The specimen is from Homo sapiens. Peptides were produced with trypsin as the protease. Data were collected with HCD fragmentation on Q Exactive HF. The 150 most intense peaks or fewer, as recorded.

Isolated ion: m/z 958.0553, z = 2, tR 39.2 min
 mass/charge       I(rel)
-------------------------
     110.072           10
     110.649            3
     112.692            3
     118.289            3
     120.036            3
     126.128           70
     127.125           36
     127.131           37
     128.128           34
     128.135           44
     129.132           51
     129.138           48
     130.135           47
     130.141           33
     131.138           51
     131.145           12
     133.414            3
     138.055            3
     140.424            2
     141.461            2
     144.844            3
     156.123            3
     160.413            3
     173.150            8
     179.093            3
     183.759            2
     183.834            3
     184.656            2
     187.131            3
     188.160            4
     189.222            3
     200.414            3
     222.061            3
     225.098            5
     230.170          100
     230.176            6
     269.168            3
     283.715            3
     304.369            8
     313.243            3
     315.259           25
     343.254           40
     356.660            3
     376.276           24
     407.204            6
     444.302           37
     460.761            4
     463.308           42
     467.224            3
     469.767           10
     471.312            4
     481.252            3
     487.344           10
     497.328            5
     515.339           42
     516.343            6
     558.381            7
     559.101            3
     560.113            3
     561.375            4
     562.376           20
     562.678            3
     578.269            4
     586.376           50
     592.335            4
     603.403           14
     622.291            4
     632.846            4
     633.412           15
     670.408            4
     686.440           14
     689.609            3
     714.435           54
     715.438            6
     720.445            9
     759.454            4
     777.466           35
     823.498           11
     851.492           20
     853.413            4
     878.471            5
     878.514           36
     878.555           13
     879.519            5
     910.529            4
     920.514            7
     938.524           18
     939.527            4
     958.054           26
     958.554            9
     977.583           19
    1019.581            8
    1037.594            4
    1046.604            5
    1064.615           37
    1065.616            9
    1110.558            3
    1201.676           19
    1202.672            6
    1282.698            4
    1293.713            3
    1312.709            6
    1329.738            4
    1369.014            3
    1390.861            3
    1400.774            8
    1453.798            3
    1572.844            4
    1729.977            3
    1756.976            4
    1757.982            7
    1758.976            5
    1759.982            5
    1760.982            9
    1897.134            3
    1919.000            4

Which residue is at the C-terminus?
Lysine, written K.

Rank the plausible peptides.
- [TMT6plex]-ITAAQHSVTGSAVSK[TMT6plex] - secure, 99%

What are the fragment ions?
110.072 imm(H) | 126.128 reporter | 127.125 reporter | 127.131 reporter | 128.128 reporter | 128.135 reporter | 129.132 reporter | 129.138 reporter | 130.135 reporter | 130.141 reporter | 131.138 reporter | 131.145 reporter | 225.098 int HS | 230.170 whole tag | 315.259 a1 | 343.254 b1 | 376.276 y1 | 444.302 b2 | 460.761 b7-H2O^2+ | 463.308 y2 | 469.767 b7^2+ | 487.344 a3 | 497.328 b3-H2O | 515.339 b3 | 516.343 b3 13C | 558.381 a4 | 562.376 y3 | 586.376 b4 | 592.335 y10-H2O^2+ | 632.846 b11-H2O^2+ | 633.412 y4 | 686.440 a5 | 714.435 b5 | 715.438 b5 13C | 720.445 y5 | 759.454 y6-H2O | 777.466 y6 | 823.498 a6 | 851.492 b6 | 878.514 y7 | 879.519 y7 13C | 910.529 a7 | 920.514 b7-H2O | 938.524 b7 | 939.527 b7 13C | 958.054 precursor^2+ | 958.554 precursor^2+ 13C | 977.583 y8 | 1019.581 b8-H2O | 1037.594 b8 | 1046.604 y9-H2O | 1064.615 y9 | 1065.616 y9 13C | 1201.676 y10 | 1202.672 y10 13C | 1282.698 b11 | 1312.709 y11-NH3 | 1329.738 y11 | 1400.774 y12 | 1453.798 y13-H2O | 1572.844 y14

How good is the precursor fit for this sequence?
The m/z should be 958.0543 in theory, so the error is +1.1 ppm.